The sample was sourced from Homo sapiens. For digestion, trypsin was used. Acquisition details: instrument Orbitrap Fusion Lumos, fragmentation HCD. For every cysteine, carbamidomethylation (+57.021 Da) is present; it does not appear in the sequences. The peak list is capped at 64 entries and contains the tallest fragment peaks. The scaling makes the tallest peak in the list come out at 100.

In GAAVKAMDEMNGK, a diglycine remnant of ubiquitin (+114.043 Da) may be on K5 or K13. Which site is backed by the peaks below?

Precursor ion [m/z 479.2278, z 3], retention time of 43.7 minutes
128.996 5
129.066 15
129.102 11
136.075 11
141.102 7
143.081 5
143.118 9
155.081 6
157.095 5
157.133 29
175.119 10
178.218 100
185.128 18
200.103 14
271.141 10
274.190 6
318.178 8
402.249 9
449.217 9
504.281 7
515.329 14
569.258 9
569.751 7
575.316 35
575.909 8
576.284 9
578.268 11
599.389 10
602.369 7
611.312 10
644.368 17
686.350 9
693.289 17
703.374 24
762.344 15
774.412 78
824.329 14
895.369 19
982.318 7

Supporting ion data: y6 at 693.289, y7 at 824.329 and y8 at 895.369. Fit: K5, not K13. GAAVK(+114.04)AMDEMNGK, modified at K5.

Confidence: 99%
Identified fragments:
129.066,b2
129.102,y1-H2O
200.103,b3
318.178,y3
449.217,y4
569.258,y9 2+
578.268,y5
693.289,y6
824.329,y7
895.369,y8